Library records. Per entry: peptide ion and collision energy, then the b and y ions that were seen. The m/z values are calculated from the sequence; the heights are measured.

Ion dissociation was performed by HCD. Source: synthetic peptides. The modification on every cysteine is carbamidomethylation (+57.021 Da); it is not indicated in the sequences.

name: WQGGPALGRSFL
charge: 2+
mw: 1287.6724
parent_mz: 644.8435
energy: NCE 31
ms2:
  - [132.10, 20, "y_1"]
  - [279.17, 20, "y_2"]
  - [315.15, 220, "b_2"]
  - [372.17, 30, "b_3"]
  - [429.19, 20, "b_4"]
  - [430.75, 40, "y_8^2"]
  - [522.30, 10, "y_4"]
  - [579.32, 240, "y_5"]
  - [692.41, 120, "y_6"]
  - [763.45, 30, "y_7"]
  - [860.50, 240, "y_8"]
  - [917.52, 150, "y_9"]
  - [974.54, 1000, "y_10"]
  - [1102.60, 80, "y_11"]
  - [1157.59, 30, "b_11"]

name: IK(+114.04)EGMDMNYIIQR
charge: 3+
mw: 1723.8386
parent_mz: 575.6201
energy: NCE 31
ms2:
  - [175.12, 130, "y_1"]
  - [208.63, 20, "y_3^2"]
  - [265.18, 30, "y_4^2"]
  - [303.18, 190, "y_2"]
  - [346.71, 20, "y_5^2"]
  - [356.23, 80, "b_2"]
  - [394.68, 40, "b_6^2"]
  - [416.26, 1000, "y_3"]
  - [485.27, 60, "b_3"]
  - [517.23, 40, "b_8^2"]
  - [529.35, 690, "y_4"]
  - [542.29, 20, "b_4"]
  - [598.76, 60, "b_9^2"]
  - [673.33, 80, "b_5"]
  - [692.41, 380, "y_5"]
  - [788.36, 350, "b_6"]
  - [806.45, 250, "y_6"]
  - [919.40, 160, "b_7"]
  - [937.49, 30, "y_7"]
  - [1033.44, 200, "b_8"]
  - [1052.52, 10, "y_8"]
  - [1196.51, 60, "b_9"]

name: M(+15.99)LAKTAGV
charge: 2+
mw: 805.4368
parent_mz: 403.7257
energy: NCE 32
ms2:
  - [118.09, 530, "y_1"]
  - [175.11, 660, "y_2"]
  - [246.14, 70, "y_3"]
  - [261.13, 310, "b_2"]
  - [332.16, 170, "b_3"]
  - [347.19, 190, "y_4"]
  - [460.26, 40, "b_4"]
  - [475.29, 410, "y_5"]
  - [546.32, 1000, "y_6"]
  - [561.31, 50, "b_5"]
  - [632.34, 40, "b_6"]
  - [659.41, 140, "y_7"]
  - [689.37, 60, "b_7"]

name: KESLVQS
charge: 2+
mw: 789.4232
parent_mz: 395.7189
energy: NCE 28
ms2:
  - [106.05, 420, "y_1"]
  - [234.11, 190, "y_2"]
  - [258.14, 130, "b_2"]
  - [279.17, 40, "b_5^2"]
  - [343.20, 50, "b_6^2"]
  - [345.18, 40, "b_3"]
  - [458.26, 710, "b_4"]
  - [557.33, 1000, "b_5"]
  - [685.39, 200, "b_6"]

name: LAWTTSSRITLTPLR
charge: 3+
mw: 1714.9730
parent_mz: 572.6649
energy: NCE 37
ms2:
  - [175.12, 420, "y_1"]
  - [185.13, 160, "b_2"]
  - [193.13, 10, "y_3^2"]
  - [288.20, 40, "y_2"]
  - [385.26, 130, "y_3"]
  - [486.30, 90, "y_4"]
  - [528.83, 60, "y_9^2"]
  - [572.35, 540, "y_10^2"]
  - [599.39, 70, "y_5"]
  - [622.87, 590, "y_11^2"]
  - [673.39, 1000, "y_12^2"]
  - [700.44, 130, "y_6"]
  - [766.43, 950, "y_13^2"]
  - [801.95, 480, "y_14^2"]
  - [813.52, 80, "y_7"]

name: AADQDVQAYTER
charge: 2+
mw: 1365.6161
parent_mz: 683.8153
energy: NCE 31
ms2:
  - [143.08, 190, "b_2"]
  - [175.12, 120, "y_1"]
  - [258.11, 180, "b_3"]
  - [304.16, 70, "y_2"]
  - [405.21, 300, "y_3"]
  - [501.19, 190, "b_5"]
  - [555.26, 70, "y_9^2"]
  - [568.27, 380, "y_4"]
  - [600.26, 100, "b_6"]
  - [639.31, 630, "y_5"]
  - [767.37, 1000, "y_6"]
  - [866.44, 450, "y_7"]
  - [981.46, 610, "y_8"]
  - [1109.52, 100, "y_9"]
  - [1224.55, 130, "y_10"]

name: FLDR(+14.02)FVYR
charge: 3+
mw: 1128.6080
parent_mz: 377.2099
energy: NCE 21
ms2:
  - [175.12, 10, "y_1"]
  - [261.16, 30, "b_2"]
  - [338.18, 40, "y_2"]
  - [377.72, 90, "y_5^2"]
  - [435.24, 960, "y_6^2"]
  - [437.25, 10, "y_3"]
  - [491.78, 1000, "y_7^2"]
  - [584.32, 10, "y_4"]

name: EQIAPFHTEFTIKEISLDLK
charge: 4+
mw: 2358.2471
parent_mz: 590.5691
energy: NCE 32
ms2:
  - [147.11, 290, "y_1"]
  - [258.11, 230, "b_2"]
  - [260.20, 1000, "y_2"]
  - [375.22, 80, "y_3"]
  - [473.28, 130, "y_8^2"]
  - [488.31, 40, "y_4"]
  - [529.83, 30, "y_9^2"]
  - [558.64, 200, "y_14^3"]
  - [575.34, 170, "y_5"]
  - [580.35, 30, "y_10^2"]
  - [607.66, 120, "y_15^3"]
  - [640.02, 980, "y_16^3"]
  - [653.88, 70, "y_11^2"]
  - [663.69, 600, "y_17^3"]
  - [688.42, 200, "y_6"]
  - [701.39, 70, "y_18^3"]
  - [707.85, 120, "b_12^2"]
  - [718.41, 50, "y_12^2"]
  - [738.39, 50, "b_19^3"]
  - [768.93, 220, "y_13^2"]
  - [771.90, 10, "b_13^2"]
  - [817.47, 300, "y_7"]
  - [837.46, 370, "y_14^2"]
  - [910.99, 180, "y_15^2"]
  - [945.56, 160, "y_8"]
  - [959.52, 140, "y_16^2"]
  - [995.04, 20, "y_17^2"]
  - [1058.65, 30, "y_9"]
  - [1159.69, 30, "y_10"]

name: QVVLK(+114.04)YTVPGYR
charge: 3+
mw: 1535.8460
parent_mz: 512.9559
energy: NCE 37
ms2:
  - [175.12, 90, "y_1"]
  - [228.13, 60, "b_2"]
  - [246.63, 170, "y_4^2"]
  - [327.20, 40, "b_3"]
  - [338.18, 20, "y_2"]
  - [395.20, 150, "y_3"]
  - [440.29, 20, "b_4"]
  - [492.26, 1000, "y_4"]
  - [591.32, 110, "y_5"]
  - [692.37, 120, "y_6"]
  - [855.44, 80, "y_7"]
  - [1097.57, 10, "y_8"]

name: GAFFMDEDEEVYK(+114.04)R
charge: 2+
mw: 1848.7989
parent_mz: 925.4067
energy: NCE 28
ms2:
  - [175.12, 180, "y_1"]
  - [276.13, 690, "b_3"]
  - [417.26, 160, "y_2"]
  - [423.20, 210, "b_4"]
  - [554.24, 60, "b_5"]
  - [580.32, 420, "y_3"]
  - [648.79, 60, "y_9^2"]
  - [669.27, 40, "b_6"]
  - [679.39, 240, "y_4"]
  - [714.31, 90, "y_10^2"]
  - [787.84, 230, "y_11^2"]
  - [798.31, 40, "b_7"]
  - [808.43, 260, "y_5"]
  - [861.38, 120, "y_12^2"]
  - [896.90, 40, "y_13^2"]
  - [937.47, 300, "y_6"]
  - [1052.50, 450, "y_7"]
  - [1171.42, 40, "b_10"]
  - [1181.54, 390, "y_8"]
  - [1270.49, 30, "b_11"]
  - [1296.57, 1000, "y_9"]
  - [1427.61, 750, "y_10"]
  - [1574.68, 170, "y_11"]